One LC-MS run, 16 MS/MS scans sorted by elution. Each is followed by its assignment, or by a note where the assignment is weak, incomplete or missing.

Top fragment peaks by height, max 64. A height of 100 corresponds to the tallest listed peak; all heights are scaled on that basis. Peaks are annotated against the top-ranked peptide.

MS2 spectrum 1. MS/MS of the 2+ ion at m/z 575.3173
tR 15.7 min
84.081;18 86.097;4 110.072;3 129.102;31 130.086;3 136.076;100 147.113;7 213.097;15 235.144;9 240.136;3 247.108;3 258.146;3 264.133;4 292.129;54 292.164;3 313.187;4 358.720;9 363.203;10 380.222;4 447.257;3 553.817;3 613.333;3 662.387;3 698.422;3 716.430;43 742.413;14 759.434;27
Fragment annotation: 147.113 = y1 +K; 447.257 = y3 +K[Carbamyl]E; 662.387 = y5 +SK; 759.434 = y6 +P; 380.222 = y6(2+); 292.129 = b3 +AGY; 129.102 = y1-H2O; 130.086 = y1-NH3; 258.146 = y2-H2O; 742.413 = y6-NH3; 264.133 = a3; 313.187 = internal PSK; 613.333 = internal PSKK[Carbamyl]E; 84.081 = immonium K-NH3; 136.076 = immonium Y
Plausible peptides:
1) AGYVPSKK[Carbamyl]EK | 80%
2) AGYVPSK[Carbamyl]KEK | 5%

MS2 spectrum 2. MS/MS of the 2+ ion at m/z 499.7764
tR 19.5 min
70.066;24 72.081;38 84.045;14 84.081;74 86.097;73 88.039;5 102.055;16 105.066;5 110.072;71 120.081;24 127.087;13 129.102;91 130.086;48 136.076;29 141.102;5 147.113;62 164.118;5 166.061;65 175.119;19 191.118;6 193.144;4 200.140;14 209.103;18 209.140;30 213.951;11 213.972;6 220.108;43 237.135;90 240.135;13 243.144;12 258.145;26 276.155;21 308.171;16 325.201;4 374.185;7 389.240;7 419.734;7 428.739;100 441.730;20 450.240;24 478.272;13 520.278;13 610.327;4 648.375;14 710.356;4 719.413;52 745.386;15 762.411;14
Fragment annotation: 147.113 = y1 +K; 276.155 = y2 +E; 389.240 = y3 +I; 520.278 = y4 +M; 762.411 = y6 +AK[Carbamyl]; 450.240 = y7(2+) +H; 237.135 = b2 +VH; 308.171 = b3 +A; 240.135 = b4(2+) +K[Carbamyl]; 129.102 = y1-H2O; 130.086 = y1-NH3; 258.145 = y2-H2O; 745.386 = y6-NH3; 441.730 = y7-NH3(2+); 209.140 = a2; 209.103 = internal HA; 243.144 = internal AK[Carbamyl]; 374.185 = internal AK[Carbamyl]M; 72.081 = immonium V; 84.045 = immonium E-H2O; 84.081 = immonium K-NH3; 86.097 = immonium L/I; 102.055 = immonium E; 110.072 = immonium H
Plausible peptides:
1) VHAK[Carbamyl]MIEK | 85%
Chemical formula: C43H75N13O12S | Calculated mass: 997.5379 Da | Bonds covered: 7 of 7 | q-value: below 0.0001

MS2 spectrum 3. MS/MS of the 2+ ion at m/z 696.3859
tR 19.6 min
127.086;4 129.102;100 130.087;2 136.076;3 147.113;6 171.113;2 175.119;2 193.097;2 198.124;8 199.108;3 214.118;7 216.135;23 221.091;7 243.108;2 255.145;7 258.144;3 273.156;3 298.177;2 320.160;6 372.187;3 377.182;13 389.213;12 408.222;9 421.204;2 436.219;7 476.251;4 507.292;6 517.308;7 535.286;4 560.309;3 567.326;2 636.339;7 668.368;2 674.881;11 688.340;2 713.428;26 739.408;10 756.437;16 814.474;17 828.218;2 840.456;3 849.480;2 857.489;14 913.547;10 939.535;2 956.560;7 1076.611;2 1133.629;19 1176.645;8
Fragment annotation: 147.113 = y1 +K; 389.213 = y3 +NQ; 560.309 = y4 +K[Carbamyl]; 756.437 = y6 +PV; 857.489 = y7 +T; 956.560 = y8 +V; 1176.645 = y10 +GY; 216.135 = b2 +SK; 273.156 = b3 +G; 436.219 = b4 +Y; 535.286 = b5 +V; 636.339 = b6 +T; 129.102 = y1-H2O; 130.087 = y1-NH3; 258.144 = y2-NH3; 372.187 = y3-NH3; 739.408 = y6-NH3; 840.456 = y7-NH3; 939.535 = y8-NH3; 198.124 = b2-H2O; 199.108 = b2-NH3; 255.145 = b3-H2O; 408.222 = b8-NH3(2+); 507.292 = a5; 298.177 = internal VTP; 320.160 = internal GYV; 136.076 = immonium Y
Plausible peptides:
1) SKGYVTPVK[Carbamyl]NQK | 70%

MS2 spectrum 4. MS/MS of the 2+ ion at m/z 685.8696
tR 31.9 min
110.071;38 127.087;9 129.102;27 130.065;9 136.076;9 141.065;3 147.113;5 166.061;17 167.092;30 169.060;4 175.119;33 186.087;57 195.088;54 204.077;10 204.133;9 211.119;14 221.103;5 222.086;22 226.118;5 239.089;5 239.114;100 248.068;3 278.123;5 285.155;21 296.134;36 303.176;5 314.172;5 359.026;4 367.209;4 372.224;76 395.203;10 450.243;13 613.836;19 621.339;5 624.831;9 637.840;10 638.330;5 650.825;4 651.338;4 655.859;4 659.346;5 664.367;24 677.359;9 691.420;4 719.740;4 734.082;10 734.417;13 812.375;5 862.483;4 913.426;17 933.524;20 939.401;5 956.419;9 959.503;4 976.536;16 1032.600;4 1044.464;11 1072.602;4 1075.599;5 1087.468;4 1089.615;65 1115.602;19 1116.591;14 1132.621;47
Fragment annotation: 175.119 = y1 +R; 303.176 = y2 +Q; 450.243 = y3 +F; 621.339 = y4 +K[Carbamyl]; 734.417 = y5 +L; 862.483 = y6 +Q; 976.536 = y7 +N; 1075.599 = y8 +V; 1132.621 = y9 +G; 239.114 = b2 +TH; 296.134 = b3 +G; 395.203 = b4 +V; 959.503 = y7-NH3; 1115.602 = y9-NH3; 221.103 = b2-H2O; 278.123 = b3-H2O; 211.119 = a2; 367.209 = a4; 677.359 = precursor-NH3(2+); 110.071 = immonium H
Plausible peptides:
1) THGVNQLK[Carbamyl]FQR | 90%
Chemical formula: C59H95N21O17 | Calculated mass: 1369.7215 Da | Bonds covered: 9 of 10 | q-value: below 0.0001

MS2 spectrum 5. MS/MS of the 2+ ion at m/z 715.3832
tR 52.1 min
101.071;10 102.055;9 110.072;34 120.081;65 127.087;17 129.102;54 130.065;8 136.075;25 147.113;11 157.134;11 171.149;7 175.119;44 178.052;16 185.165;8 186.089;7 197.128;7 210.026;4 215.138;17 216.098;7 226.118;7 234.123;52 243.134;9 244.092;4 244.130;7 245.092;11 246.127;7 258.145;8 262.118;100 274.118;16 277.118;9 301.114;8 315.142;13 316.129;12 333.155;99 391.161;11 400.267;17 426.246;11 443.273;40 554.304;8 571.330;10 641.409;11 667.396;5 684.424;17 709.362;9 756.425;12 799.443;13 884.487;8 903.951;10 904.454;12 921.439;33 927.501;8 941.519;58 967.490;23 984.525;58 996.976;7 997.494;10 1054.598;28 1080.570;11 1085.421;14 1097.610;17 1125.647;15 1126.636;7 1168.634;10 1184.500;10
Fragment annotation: 175.119 = y1 +R; 443.273 = y3 +PK[Carbamyl]; 571.330 = y4 +Q; 799.443 = y6 +DI; 927.501 = y7 +Q; 984.525 = y8 +G; 1097.610 = y9 +I; 1168.634 = y10 +A; 262.118 = b2 +NF; 333.155 = b3 +A; 426.246 = y3-NH3; 554.304 = y4-NH3; 967.490 = y8-NH3; 1080.570 = y9-NH3; 245.092 = b2-NH3; 315.142 = b3-H2O; 316.129 = b3-NH3; 234.123 = a2; 186.089 = internal GQ; 216.098 = internal QD-CO; 226.118 = internal QP; 244.092 = internal QD; 301.114 = internal GQD; 101.071 = immonium Q; 120.081 = immonium F
Plausible peptides:
1) NFAIGQDIQPK[Carbamyl]R | 90%
Chemical formula: C62H100N20O19 | Calculated mass: 1428.7474 Da | Bonds covered: 8 of 11 | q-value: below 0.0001

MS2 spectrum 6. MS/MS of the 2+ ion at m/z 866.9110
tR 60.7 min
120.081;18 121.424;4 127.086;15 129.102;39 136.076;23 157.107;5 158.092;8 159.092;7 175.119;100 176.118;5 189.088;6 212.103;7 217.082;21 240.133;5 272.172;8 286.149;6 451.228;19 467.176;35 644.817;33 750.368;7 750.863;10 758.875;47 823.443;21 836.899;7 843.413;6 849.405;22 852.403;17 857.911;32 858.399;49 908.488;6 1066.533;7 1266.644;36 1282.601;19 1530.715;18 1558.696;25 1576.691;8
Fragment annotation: 175.119 = y1 +R; 451.228 = y3 +FE; 908.488 = y7; 1266.644 = y10 +MVQ; 758.875 = y12(2+) +ID[Cation:Na]; 217.082 = b2 +SE; 467.176 = b4 +ID[Cation:Na]; 1066.533 = b9; 1282.601 = b11 +SE; 1558.696 = b13 +FE; 157.107 = y1-H2O; 158.092 = y1-NH3; 286.149 = y2-H2O; 750.368 = y12-NH3(2+); 189.088 = a2; 1530.715 = a13; 857.911 = precursor-H2O(2+); 858.399 = precursor-NH3(2+); 120.081 = immonium F; 750.863 = y12-NH3(2+) 13C
Plausible peptides:
1) SEIDMVQIKSEFER and a sodium ion in place of a proton (+21.982 Da), position not fixed by the fragments | 40%

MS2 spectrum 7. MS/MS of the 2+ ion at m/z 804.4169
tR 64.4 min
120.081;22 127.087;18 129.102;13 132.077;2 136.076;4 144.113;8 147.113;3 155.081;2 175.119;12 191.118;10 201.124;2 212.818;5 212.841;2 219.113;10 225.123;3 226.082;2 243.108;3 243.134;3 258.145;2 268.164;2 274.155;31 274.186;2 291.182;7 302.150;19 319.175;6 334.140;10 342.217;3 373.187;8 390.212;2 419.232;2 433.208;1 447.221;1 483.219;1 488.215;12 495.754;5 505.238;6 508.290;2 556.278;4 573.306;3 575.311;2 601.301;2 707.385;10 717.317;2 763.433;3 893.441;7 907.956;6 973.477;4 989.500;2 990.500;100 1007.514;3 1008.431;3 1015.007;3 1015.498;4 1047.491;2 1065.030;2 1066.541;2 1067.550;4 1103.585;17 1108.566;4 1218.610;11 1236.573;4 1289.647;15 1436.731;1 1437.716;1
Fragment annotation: 175.119 = y1 +R; 274.186 = y2 +V; 508.290 = y4 +AY; 707.385 = y6 +AQ; 893.441 = y8 +GE; 447.221 = y8(2+); 990.500 = y9 +P; 495.754 = y9(2+); 1103.585 = y10 +L; 1218.610 = y11 +D; 1289.647 = y12 +A; 1436.731 = y13 +F; 319.175 = b2 +K[Carbamyl]F; 390.212 = b3 +A; 505.238 = b4 +D; 973.477 = y9-NH3; 302.150 = b2-NH3; 373.187 = b3-NH3; 488.215 = b4-NH3; 601.301 = b5-NH3; 144.113 = a1; 291.182 = a2; 127.087 = internal PG-CO; 155.081 = internal PG; 191.118 = internal FA-CO; 219.113 = internal FA; 268.164 = internal LPG; 334.140 = internal FAD; 483.219 = internal PGEAQ; 120.081 = immonium F; 136.076 = immonium Y
Plausible peptides:
1) K[Carbamyl]FADLPGEAQAYVR | 80%
2) [Carbamyl]-KFADLPGEAQAYVR | 10%

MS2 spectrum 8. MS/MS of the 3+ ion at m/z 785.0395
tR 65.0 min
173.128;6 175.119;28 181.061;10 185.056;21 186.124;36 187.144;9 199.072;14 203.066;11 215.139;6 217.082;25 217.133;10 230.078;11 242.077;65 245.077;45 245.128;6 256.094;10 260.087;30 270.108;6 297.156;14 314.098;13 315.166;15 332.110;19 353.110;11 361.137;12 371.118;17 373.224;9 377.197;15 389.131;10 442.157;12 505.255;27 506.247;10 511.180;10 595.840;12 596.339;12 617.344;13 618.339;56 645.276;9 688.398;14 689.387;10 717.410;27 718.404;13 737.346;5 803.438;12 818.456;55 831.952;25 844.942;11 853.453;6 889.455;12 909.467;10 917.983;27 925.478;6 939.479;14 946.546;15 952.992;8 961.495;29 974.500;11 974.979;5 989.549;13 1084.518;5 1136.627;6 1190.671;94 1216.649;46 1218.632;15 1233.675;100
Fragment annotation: no ion series assigned
Plausible peptides: unassigned

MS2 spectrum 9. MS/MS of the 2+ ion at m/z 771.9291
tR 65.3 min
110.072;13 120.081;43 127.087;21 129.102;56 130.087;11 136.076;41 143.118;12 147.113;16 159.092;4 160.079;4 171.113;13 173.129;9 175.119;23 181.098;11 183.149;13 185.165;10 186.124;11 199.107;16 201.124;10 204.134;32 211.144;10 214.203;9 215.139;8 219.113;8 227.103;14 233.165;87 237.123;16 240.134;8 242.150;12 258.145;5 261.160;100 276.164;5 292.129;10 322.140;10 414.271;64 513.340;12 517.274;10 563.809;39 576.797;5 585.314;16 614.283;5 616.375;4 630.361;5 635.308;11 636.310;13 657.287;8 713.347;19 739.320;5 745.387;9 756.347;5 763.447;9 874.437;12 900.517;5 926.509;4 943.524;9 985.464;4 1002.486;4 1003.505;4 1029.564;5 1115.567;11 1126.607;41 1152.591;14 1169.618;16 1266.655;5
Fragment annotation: 147.113 = y1 +K; 204.134 = y2 +G; 414.271 = y4 +PI; 513.340 = y5 +V; 943.524 = y9; 1169.618 = y11 +PE; 585.314 = y11(2+); 261.160 = b2 +IF; 129.102 = y1-H2O; 130.087 = y1-NH3; 186.124 = y2-H2O; 1152.591 = y11-NH3; 576.797 = y11-NH3(2+); 233.165 = a2; 143.118 = internal IG-CO; 171.113 = internal IG; 183.149 = internal LP-CO; 199.107 = internal PE-CO; 211.144 = internal LP; 227.103 = internal PE; 657.287 = internal PEGSK[Carbamyl]D; 120.081 = immonium F
Plausible peptides:
1) IFLPEGSK[Carbamyl]DVPIGK | 85%
Chemical formula: C71H115N17O21 | Calculated mass: 1541.8453 Da | Bonds covered: 7 of 13 | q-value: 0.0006

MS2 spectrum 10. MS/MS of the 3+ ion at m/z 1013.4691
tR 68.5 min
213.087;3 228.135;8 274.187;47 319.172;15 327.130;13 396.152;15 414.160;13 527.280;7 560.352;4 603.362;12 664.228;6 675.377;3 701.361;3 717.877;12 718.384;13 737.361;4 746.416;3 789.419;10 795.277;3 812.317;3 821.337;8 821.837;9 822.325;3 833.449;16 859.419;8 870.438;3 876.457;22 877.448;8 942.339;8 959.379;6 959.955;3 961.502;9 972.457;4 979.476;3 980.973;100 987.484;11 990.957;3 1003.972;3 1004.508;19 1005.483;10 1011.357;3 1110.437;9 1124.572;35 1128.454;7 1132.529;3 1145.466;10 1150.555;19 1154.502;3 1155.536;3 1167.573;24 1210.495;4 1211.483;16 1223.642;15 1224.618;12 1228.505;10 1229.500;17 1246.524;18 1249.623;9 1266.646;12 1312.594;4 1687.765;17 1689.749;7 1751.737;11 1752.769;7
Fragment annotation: 319.172 = y3 +GSR; 603.362 = y5 +LK[Carbamyl]; 718.384 = y6 +D; 789.419 = y7 +A; 876.457 = y8 +S; 1004.508 = y9 +Q; 1167.573 = y10 +Y; 1266.646 = y11 +V; 959.379 = b9; 1145.466 = b11 +SV; 1246.524 = b12 +T; 701.361 = y6-NH3; 859.419 = y8-NH3; 987.484 = y9-NH3; 1150.555 = y10-NH3; 1249.623 = y11-NH3; 664.228 = b7-NH3; 795.277 = b8-NH3; 942.339 = b9-NH3; 1128.454 = b11-NH3; 1228.505 = b12-H2O; 1229.500 = b12-NH3; 821.337 = b16-H2O(2+); 821.837 = b16-NH3(2+); 327.130 = internal PDN; 414.160 = internal PDNS
Plausible peptides:
1) QDGGGEHMFSVTPDNSLVYQSADLK[Carbamyl]GSR | 40%

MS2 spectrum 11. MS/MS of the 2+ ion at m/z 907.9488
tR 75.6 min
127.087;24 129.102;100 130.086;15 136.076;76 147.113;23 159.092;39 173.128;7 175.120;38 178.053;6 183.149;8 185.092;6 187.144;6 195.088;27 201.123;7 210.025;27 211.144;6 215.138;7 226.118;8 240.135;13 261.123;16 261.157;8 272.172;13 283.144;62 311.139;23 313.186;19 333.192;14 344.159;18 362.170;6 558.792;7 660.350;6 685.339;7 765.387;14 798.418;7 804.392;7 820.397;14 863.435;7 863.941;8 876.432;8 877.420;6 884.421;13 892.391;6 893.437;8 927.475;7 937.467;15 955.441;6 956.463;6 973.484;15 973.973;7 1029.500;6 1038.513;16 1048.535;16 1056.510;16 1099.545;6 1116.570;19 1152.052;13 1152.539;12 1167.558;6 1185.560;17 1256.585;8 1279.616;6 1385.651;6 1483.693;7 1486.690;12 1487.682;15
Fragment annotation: 175.120 = y1 +R; 685.339 = y5; 798.418 = y6 +L; 927.475 = y7 +E; 1056.510 = y8 +E; 1185.560 = y9 +E; 1256.585 = y10 +A; 1385.651 = y11 +E; 1486.690 = y12 +T; 1038.513 = y8-H2O; 1167.558 = y9-H2O; 1487.682 = y12 13C
Plausible peptides:
1) SKITEAEEELMEHIR | 70%
2) KSITEAEEELMEHIR | 20%

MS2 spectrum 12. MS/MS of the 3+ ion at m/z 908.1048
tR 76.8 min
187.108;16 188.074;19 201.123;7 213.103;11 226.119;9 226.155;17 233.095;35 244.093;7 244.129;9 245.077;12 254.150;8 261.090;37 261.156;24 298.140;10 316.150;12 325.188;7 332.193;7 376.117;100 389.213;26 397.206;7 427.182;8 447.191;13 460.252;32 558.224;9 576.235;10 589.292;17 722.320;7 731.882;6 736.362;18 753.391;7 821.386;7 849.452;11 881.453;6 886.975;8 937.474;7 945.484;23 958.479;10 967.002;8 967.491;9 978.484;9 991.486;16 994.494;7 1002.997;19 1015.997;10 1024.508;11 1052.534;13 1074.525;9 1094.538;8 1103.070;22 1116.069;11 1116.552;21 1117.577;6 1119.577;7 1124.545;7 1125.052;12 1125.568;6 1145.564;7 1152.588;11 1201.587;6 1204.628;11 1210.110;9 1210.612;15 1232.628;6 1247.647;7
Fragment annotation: 261.156 = y2 +NK; 332.193 = y3 +A; 389.213 = y4 +G; 460.252 = y5 +A; 589.292 = y6 +E; 736.362 = y7 +F; 849.452 = y8 +L; 978.484 = y9 +E; 753.391 = y13(2+); 967.002 = y18(2+); 1024.508 = y19(2+) +D; 1124.545 = y21(2+) +TV; 261.090 = b2 +ME; 376.117 = b3 +D; 576.235 = b5 +VT; 244.129 = y2-NH3; 958.479 = y18-NH3(2+); 1015.997 = y19-NH3(2+); 1116.069 = y21-NH3(2+); 558.224 = b5-H2O; 233.095 = a2; 201.123 = internal VT; 244.093 = internal DGA; 245.077 = internal ED; 298.140 = internal DVT-H2O; 316.150 = internal DVT; 1125.052 = y21(2+) 13C
Plausible peptides:
1) MEDVTVDGALADREAK[Carbamyl]ELFEAGANK | 65%

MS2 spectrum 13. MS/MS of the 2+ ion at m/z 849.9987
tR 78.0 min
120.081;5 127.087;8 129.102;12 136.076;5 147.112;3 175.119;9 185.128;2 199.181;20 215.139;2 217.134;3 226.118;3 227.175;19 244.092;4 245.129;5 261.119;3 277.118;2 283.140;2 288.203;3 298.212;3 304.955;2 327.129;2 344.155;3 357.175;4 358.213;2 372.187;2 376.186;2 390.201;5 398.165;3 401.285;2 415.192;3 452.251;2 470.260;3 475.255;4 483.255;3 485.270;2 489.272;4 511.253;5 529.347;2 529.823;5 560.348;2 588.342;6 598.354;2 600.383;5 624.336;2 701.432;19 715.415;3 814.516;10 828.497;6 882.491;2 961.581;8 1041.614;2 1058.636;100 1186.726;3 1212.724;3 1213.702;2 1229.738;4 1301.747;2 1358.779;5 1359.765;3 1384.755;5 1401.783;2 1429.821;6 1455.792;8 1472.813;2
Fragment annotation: 175.119 = y1 +R; 288.203 = y2 +L; 401.285 = y3 +I; 529.347 = y4 +Q; 600.383 = y5 +A; 701.432 = y6 +T; 814.516 = y7 +I; 961.581 = y8 +F; 1058.636 = y9 +P; 529.823 = y9(2+); 1229.738 = y10 +K[Carbamyl]; 1401.783 = y12 +GD; 1472.813 = y13 +A; 227.175 = b2 +IL; 298.212 = b3 +A; 470.260 = b5 +GD; 1041.614 = y9-NH3; 1384.755 = y12-NH3; 1455.792 = y13-NH3; 452.251 = b5-H2O; 624.336 = b6-NH3; 199.181 = a2; 185.128 = internal LA; 215.139 = internal IT; 217.134 = internal PF-CO; 244.092 = internal AGD; 245.129 = internal PF; 344.155 = internal GDK[Carbamyl]; 357.175 = internal LAGD; 358.213 = internal PFI; 415.192 = internal AGDK[Carbamyl]; 120.081 = immonium F
Plausible peptides:
1) ILAGDK[Carbamyl]PFITAQILR | 90%
Chemical formula: C78H131N21O21 | Calculated mass: 1697.9828 Da | Bonds covered: 12 of 14 | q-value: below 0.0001

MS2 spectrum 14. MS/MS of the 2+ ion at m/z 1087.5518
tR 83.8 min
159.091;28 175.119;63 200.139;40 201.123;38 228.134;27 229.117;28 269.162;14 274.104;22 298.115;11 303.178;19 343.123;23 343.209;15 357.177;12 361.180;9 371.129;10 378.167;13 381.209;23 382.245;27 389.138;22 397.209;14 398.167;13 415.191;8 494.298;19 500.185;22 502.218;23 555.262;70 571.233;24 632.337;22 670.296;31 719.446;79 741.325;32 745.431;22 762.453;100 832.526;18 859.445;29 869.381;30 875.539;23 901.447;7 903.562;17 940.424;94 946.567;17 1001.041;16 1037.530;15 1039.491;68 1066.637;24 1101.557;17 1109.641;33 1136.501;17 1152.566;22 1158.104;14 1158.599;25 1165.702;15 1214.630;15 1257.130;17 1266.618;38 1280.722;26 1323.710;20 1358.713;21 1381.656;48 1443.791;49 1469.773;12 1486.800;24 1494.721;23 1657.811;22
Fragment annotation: 381.209 = y3 +YAK; 494.298 = y4 +L; 762.453 = y6 +PK[Carbamyl]; 875.539 = y7 +L; 946.567 = y8 +A; 1109.641 = y9 +Y; 1323.710 = y11 +DV; 1486.800 = y12 +Y; 229.117 = b2 +DI; 502.218 = b5 +SDA; 200.139 = y2-H2O; 745.431 = y6-NH3; 1469.773 = y12-NH3; 571.233 = b6-H2O; 670.296 = b7-H2O; 201.123 = a2; 274.104 = internal SDA; 378.167 = internal VYD; 382.245 = internal LPK[Carbamyl]
Plausible peptides:
1) DISDASVYDVYALPK[Carbamyl]LYAK | 30%

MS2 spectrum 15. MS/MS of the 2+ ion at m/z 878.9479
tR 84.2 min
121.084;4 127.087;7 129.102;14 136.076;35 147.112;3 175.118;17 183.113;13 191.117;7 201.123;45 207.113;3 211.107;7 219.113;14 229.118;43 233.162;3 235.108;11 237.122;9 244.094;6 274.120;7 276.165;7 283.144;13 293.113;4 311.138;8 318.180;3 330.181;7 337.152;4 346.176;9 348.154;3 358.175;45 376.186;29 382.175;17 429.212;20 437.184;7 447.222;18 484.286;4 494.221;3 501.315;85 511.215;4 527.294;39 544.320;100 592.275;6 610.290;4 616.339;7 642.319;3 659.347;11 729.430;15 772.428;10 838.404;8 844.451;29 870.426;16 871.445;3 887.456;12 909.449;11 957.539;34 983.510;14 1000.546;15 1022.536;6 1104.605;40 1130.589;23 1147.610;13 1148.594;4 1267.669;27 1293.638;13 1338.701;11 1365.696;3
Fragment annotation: 175.118 = y1 +R; 276.165 = y2 +T; 544.320 = y4 +PK[Carbamyl]; 659.347 = y5 +D; 772.428 = y6 +L; 887.456 = y7 +D; 1000.546 = y8 +L; 1147.610 = y9 +F; 229.118 = b2 +EV; 376.186 = b3 +F; 447.222 = b4 +A; 610.290 = b5 +Y; 527.294 = y4-NH3; 642.319 = y5-NH3; 983.510 = y8-NH3; 1130.589 = y9-NH3; 1293.638 = y10-NH3; 211.107 = b2-H2O; 358.175 = b3-H2O; 429.212 = b4-H2O; 592.275 = b5-H2O; 201.123 = a2; 191.117 = internal FA-CO; 207.113 = internal AY-CO; 219.113 = internal FA; 235.108 = internal AY; 283.144 = internal YF-CO; 311.138 = internal YF; 318.180 = internal VFA; 382.175 = internal FAY; 136.076 = immonium Y
Plausible peptides:
1) EVFAYFLDLDPK[Carbamyl]TR | 85%
Chemical formula: C82H121N19O24 | Calculated mass: 1755.8832 Da | Bonds covered: 11 of 13 | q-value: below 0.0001

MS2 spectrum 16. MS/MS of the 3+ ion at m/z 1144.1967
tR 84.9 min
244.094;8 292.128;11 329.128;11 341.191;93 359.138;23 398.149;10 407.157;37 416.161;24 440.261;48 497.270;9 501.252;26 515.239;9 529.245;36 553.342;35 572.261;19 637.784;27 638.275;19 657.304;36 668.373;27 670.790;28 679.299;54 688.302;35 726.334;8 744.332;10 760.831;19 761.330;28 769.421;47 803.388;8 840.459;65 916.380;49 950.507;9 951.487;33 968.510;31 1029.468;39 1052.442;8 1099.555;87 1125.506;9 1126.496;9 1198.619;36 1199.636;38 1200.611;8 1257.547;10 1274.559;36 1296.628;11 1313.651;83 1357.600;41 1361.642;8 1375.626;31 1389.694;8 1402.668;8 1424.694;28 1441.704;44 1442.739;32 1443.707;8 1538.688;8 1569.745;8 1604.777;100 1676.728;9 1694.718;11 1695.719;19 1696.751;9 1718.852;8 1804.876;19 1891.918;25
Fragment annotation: 341.191 = y3 +HGK; 440.261 = y4 +V; 553.342 = y5 +I; 668.373 = y6 +D; 769.421 = y7 +T; 840.459 = y8 +A; 968.510 = y9 +Q; 1099.555 = y10 +M; 1198.619 = y11 +V; 1313.651 = y12 +D; 1441.704 = y13 +Q; 1604.777 = y14 +Y; 1804.876 = y16 +SI; 1891.918 = y17 +S; 359.138 = b3 +C[Carbamidomethyl]PT; 416.161 = b4 +G; 529.245 = b5 +I; 657.304 = b6 +Q; 744.332 = b7 +S; 916.380 = b9 +GD; 1029.468 = b10 +L; 1274.559 = b12 +NM; 1538.688 = b14 +TY; 950.507 = y9-H2O; 951.487 = y9-NH3; 1296.628 = y12-NH3; 1424.694 = y13-NH3; 398.149 = b4-H2O; 726.334 = b7-H2O; 1125.506 = b11-H2O; 1126.496 = b11-NH3; 1357.600 = b13-H2O; 1694.718 = b16-H2O; 1695.719 = b16-NH3; 501.252 = a5; 244.094 = internal QD; 292.128 = internal YQ; 407.157 = internal YQD; 497.270 = internal PTGIQ
Plausible peptides:
1) C[Carbamidomethyl]PTGIQSGDLNMTYSSIYQDVMQATDIVHGK isolated at M+1 | 95%
Chemical formula: C145H229N39O51S3 | Calculated mass: 3428.5687 Da | Bonds covered: 22 of 30 | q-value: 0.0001

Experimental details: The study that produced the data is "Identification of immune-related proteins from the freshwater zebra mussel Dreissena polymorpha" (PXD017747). organism=Dreissena polymorpha. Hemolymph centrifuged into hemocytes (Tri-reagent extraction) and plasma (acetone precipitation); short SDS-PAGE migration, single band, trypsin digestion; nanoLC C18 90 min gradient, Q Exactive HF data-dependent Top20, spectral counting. Protease: trypsin. Acquisition instrument: Q Exactive HF.